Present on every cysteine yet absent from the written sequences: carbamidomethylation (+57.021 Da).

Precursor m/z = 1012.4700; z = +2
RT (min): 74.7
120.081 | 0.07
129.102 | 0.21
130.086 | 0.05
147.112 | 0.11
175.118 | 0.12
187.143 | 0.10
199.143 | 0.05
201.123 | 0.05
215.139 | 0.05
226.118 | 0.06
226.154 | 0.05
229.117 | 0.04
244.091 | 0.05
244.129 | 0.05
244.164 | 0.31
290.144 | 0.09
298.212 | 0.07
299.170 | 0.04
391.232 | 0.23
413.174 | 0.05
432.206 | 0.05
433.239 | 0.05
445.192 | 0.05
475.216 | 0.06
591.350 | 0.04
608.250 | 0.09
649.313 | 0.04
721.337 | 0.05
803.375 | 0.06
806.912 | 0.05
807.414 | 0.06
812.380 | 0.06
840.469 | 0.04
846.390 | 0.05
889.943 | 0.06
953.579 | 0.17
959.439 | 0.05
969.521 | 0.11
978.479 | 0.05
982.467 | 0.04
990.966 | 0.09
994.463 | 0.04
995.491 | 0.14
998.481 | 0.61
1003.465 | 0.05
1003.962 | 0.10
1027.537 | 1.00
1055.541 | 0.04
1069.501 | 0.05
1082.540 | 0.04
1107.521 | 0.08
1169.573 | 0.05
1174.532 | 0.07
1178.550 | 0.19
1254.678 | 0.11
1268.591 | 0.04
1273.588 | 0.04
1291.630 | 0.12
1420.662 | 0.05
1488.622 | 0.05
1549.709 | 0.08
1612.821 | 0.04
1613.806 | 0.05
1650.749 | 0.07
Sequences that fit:
- [Carbamyl]-SDKTEEIAEEEETVFPK (very strong)
Modifications: carbamylation on the N-terminus | Formula: C86H134N20O36 | Precursor mass error: -0.7 ppm | Intensity explained: 32% | Backbone bonds with an ion: 12 of 16 | Source protein: Nucleolar RNA helicase 2 (DDX21, Q9NR30) | Location: 38-54 | Taxon: Homo sapiens | Order taken from the database: S1-D2, T13-V14
Ion assignments: 120.081 -> immonium F | 129.102 -> y1-H2O | 130.086 -> y1-NH3 | 147.112 -> y1 | 226.154 -> y2-H2O | 244.164 -> y2 | 391.232 -> y3 | 475.216 -> b4 | 591.350 -> y5 | 846.390 -> b7 | 889.943 -> y15²⁺ | 978.479 -> y8 | 1003.465 -> prec-H2O²⁺ | 1003.962 -> prec-NH3²⁺ | 1107.521 -> y9 | 1178.550 -> y10 | 1291.630 -> y11 | 1420.662 -> y12 | 1549.709 -> y13 | 1650.749 -> y14

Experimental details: Source species: Homo sapiens. Digestion enzyme: trypsin. Fragmentation method: HCD.